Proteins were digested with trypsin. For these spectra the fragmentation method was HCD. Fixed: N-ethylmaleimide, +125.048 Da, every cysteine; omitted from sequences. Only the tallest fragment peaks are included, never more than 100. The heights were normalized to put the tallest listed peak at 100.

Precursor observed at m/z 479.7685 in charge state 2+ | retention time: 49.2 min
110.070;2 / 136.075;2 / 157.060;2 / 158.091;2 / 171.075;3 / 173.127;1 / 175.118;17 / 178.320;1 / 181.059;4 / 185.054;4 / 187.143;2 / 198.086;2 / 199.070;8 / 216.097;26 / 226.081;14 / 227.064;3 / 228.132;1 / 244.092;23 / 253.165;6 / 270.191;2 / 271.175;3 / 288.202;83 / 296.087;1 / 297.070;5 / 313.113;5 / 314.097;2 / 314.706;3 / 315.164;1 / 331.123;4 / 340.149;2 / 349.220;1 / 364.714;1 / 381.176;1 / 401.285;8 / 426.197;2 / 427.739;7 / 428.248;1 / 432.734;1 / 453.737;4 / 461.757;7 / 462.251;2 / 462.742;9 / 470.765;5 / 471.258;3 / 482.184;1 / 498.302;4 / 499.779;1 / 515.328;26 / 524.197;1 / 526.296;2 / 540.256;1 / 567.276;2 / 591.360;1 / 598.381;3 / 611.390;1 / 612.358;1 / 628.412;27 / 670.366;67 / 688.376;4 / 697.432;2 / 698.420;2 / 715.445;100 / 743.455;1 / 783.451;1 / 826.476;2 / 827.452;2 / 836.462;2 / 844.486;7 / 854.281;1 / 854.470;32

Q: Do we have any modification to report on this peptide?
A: No.

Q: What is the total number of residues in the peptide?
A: The peptide has 8 residues.

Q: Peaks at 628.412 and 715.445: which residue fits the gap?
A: Gap: 87.033 | Match: serine (S) | Residue mass: 87.032

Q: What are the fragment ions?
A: 158.091 = y1-NH3, 175.118 = y1, 216.097 = a2, 226.081 = b2-H2O, 227.064 = b2-NH3, 228.132 = internal LN, 244.092 = b2, 270.191 = y2-H2O, 271.175 = y2-NH3, 288.202 = y2, 313.113 = b3-H2O, 314.097 = b3-NH3, 314.706 = y5^2, 315.164 = internal SLN, 331.123 = b3, 349.220 = y6-H2O^2, 401.285 = y3, 426.197 = b4-H2O, 428.248 = internal SLNL, 470.765 = parent-H2O^2, 471.258 = parent-NH3^2, 498.302 = y4-NH3, 515.328 = y4, 611.390 = y5-NH3, 628.412 = y5, 697.432 = y6-H2O, 698.420 = y6-NH3, 715.445 = y6, 826.476 = y7-H2O, 827.452 = y7-NH3, 844.486 = y7

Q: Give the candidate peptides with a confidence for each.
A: NESLNLLR
Certainty: 99%

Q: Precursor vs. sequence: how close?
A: Calculation gives m/z 479.7694, hence an error of -2.0 ppm.

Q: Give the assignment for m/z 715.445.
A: The peak at m/z 715.445 belongs to y6, i.e. the last 6 residues (SLNLLR), charge 1+.